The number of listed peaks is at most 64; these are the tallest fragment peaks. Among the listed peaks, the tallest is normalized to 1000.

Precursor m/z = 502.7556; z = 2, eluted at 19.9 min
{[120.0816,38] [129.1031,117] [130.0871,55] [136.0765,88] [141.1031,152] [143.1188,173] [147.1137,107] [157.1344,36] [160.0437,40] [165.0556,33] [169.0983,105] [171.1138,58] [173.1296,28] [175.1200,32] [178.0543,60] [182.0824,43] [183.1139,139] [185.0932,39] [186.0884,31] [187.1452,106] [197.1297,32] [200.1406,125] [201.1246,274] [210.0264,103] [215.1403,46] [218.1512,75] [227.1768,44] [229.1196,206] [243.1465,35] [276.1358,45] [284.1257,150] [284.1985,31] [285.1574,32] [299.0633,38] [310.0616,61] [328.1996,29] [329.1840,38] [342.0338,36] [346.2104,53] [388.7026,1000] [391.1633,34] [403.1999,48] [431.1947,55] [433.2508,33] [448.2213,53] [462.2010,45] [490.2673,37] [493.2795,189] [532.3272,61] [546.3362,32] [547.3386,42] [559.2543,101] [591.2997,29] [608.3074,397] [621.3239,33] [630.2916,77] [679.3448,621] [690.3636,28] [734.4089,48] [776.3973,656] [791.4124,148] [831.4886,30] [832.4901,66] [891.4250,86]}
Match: IDPADFQAK
Chance of being right: 0.99
Error: -0.8 ppm
Share of listed intensity explained: 70%
Bonds covered: 8 of 8
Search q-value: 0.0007
Observed mass: 1003.497 Da
Order not shown by the fragments: none
Annotation: 120.08 -> immonium F; 129.10 -> y1-H2O; 130.09 -> y1-NH3; 141.10 -> int PA-CO; 147.11 -> y1; 169.10 -> int PA; 200.14 -> y2-H2O; 201.12 -> a2; 218.15 -> y2; 229.12 -> b2; 276.14 -> int FQ; 284.13 -> int DPA; 328.20 -> y3-H2O; 329.18 -> y3-NH3; 346.21 -> y3; 388.70 -> y7(2+); 391.16 -> int DFQ; 431.19 -> int PADF; 462.20 -> int ADFQ; 493.28 -> y4; 559.25 -> int PADFQ; 608.31 -> y5; 630.29 -> int PADFQA; 679.34 -> y6; 776.40 -> y7; 891.43 -> y8

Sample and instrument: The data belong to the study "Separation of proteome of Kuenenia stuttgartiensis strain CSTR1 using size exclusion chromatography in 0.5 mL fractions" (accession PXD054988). Taxonomy: Candidatus Kuenenia stuttgartensis. Recorded for this sample: run type: fraction series; strain: CSTR1; material: cell extract; extract: size exclusion fraction F4 (0.5 mL); fraction: F4. Proteolytic enzyme: trypsin. Peptides were fragmented with HCD and the spectra were recorded on Orbitrap Fusion.